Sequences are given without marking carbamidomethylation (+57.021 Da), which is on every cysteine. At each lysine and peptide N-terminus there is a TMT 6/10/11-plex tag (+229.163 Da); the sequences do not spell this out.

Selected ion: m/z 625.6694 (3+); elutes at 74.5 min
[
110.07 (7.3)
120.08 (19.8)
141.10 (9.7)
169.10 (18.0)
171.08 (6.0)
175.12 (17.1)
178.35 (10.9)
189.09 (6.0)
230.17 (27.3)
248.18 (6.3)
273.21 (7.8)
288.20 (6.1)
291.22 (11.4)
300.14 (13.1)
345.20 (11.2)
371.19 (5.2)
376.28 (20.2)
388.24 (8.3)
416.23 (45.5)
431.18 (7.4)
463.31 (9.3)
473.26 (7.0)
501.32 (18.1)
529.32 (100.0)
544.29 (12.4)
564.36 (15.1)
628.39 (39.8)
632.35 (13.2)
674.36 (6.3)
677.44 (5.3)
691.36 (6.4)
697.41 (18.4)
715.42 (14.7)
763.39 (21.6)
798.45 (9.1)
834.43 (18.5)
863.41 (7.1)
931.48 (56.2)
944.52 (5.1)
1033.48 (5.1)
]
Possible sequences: {"DAIVSTQPAMMVNLR": "almost certain"}
Calculated mass: 1873.9957 Da
Explained intensity: 72%
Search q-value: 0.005
Matched peaks:
* 529.32 = b3
* 931.48 = y8
* 416.23 = b2
* 628.39 = b4
* 230.17 = whole tag
* 763.39 = y6
* 834.43 = y7
* 697.41 = b5-H2O
* 169.10 = int PA
* 175.12 = y1
* 715.42 = b5
* 632.35 = y5
* 300.14 = int PAM
* 345.20 = b1
* 141.10 = int PA-CO
* 798.45 = b6-H2O
* 388.24 = a2
* 431.18 = int PAMM
* 288.20 = y2
* 171.08 = int ST-H2O
* 189.09 = int ST
* 944.52 = b7

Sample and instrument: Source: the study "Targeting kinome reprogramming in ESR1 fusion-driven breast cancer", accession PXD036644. Organisms in this study: Homo sapiens and Mus musculus. Conditions of this sample: material: patient-derived xenograft tumor; clinical group: ER-positive breast cancer; fraction: 05. Proteins were subjected to digestion with trypsin. For these measurements the instrument was LTQ Orbitrap and fragmentation was done by HCD.